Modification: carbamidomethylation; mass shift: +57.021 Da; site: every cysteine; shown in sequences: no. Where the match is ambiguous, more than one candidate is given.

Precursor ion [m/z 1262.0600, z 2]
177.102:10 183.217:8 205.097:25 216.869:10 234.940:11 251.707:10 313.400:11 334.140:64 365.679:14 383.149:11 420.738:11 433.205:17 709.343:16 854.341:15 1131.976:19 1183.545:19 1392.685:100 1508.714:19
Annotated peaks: 177.10 = a_2, 205.10 = b_2, 334.14 = b_3, 433.21 = b_4, 1392.69 = y_11
Possible peptides:
1. GFEVLYM[+15.9949]CDPIDEYCVQQLK 90%
Calculated monoisotopic mass: 2522.1168 Da
Precursor error: -4.5 ppm
Explained intensity: 55%
Backbone bonds with an ion: 4 of 19
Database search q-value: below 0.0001
Species: Caenorhabditis elegans
Neutral mass: 2522.105 Da
Order not shown by the fragments: G1-F2, L5-D9, P10-K20

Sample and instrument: Sample organism: Caenorhabditis elegans. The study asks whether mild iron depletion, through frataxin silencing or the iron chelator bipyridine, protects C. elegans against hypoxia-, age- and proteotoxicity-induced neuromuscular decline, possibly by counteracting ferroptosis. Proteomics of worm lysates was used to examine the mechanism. Recorded for this sample: material: whole worms; extract: tryptic digest of worm lysate. Protease used: trypsin. MS/MS acquired on Q Exactive.